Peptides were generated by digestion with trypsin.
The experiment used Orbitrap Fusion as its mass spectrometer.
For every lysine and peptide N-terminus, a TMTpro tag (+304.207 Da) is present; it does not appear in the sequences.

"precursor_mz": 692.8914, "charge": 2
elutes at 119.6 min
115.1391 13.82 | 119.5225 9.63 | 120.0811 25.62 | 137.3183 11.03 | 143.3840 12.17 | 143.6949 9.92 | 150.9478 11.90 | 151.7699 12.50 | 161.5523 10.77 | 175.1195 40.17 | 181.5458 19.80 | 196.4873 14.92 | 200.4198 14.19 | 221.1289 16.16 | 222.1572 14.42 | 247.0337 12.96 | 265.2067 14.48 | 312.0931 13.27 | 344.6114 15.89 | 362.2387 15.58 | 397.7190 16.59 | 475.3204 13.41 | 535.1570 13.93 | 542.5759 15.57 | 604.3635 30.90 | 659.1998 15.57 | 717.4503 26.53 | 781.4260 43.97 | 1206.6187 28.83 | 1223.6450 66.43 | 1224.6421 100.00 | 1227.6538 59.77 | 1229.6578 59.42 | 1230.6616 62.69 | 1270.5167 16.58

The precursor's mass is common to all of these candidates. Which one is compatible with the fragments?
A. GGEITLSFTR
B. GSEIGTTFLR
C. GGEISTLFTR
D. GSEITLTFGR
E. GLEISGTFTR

Answer: E

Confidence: confident, 99%
Fragment ions: y7 (781.4260); y1 (175.1195); b3 (604.3635); b4 (717.4503); imm(F) (120.0811); b1 (362.2387); b2 (475.3204)